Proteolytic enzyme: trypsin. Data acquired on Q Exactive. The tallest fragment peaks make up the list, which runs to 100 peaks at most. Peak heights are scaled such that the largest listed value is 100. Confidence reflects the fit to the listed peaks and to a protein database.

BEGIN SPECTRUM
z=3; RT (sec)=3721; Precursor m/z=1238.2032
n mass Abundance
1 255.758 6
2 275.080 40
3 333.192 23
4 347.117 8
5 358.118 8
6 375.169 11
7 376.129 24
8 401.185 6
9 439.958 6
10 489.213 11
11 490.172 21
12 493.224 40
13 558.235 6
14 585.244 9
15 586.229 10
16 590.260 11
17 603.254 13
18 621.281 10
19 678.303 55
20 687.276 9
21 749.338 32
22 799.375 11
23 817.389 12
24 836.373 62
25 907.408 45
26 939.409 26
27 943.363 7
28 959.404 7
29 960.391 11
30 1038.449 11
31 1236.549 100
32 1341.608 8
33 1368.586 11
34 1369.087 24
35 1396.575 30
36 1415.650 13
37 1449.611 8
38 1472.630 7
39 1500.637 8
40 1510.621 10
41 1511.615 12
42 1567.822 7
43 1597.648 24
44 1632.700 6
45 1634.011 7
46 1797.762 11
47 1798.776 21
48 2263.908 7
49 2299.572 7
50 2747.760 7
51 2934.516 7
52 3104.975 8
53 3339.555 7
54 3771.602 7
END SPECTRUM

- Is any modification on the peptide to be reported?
  Yes, the peptide bears carbamidomethylation on C3, carbamidomethylation on C8, carbamidomethylation on C14, carbamidomethylation on C21 and carbamidomethylation on C30.

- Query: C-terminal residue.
  The residue is lysine (K).

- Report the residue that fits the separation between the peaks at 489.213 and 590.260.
  The observed gap, 101.047, agrees with the residue mass of threonine (T), 101.048.

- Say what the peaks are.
  333.192 (y2 +WK), 493.224 (y3 +C(+57.02)), 621.281 (y4 +Q), 678.303 (y5 +G), 749.338 (y6 +A), 836.373 (y7 +S), 907.408 (y8 +A), 1038.449 (y9 +M), 1236.549 (y11 +PT), 1396.575 (y12 +C(+57.02)), 1510.621 (y13 +N), 1597.648 (y14 +S), 1797.762 (y16 +SL), 1368.586 (y24^2+), 375.169 (b3 +TIC(+57.02)), 489.213 (b4 +N), 590.260 (b5 +T), 817.389 (b7 +NL), 1415.650 (b12), 687.276 (b6-NH3), 799.375 (b7-H2O), 959.404 (b8-H2O), 960.391 (b8-NH3), 275.080 (int(C(+57.02)N)), 347.117 (int(C(+57.02)W)), 358.118 (int(C(+57.02)NT-H2O)), 376.129 (int(C(+57.02)NT)), 401.185 (int(PTMA)), 490.172 (int(C(+57.02)NTN)), 1369.087 (y24^2+ isotope), 1511.615 (y13 isotope), 1798.776 (y16 isotope)

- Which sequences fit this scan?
  TIC(+57.02)NTNLC(+57.02)PGQRPC(+57.02)QDSLSNC(+57.02)PTMASAGQC(+57.02)WK 99%

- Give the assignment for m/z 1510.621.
  The peak at m/z 1510.621 comes from y13, that is, the last 13 residues (NCPTMASAGQCWK), charge 1+.

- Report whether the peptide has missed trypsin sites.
  It has none.

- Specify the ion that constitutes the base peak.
  At m/z 1236.549: y11, corresponding to the last 11 residues (PTMASAGQCWK), charge 1+.

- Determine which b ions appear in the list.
  b3, b4, b5, b7 and b12.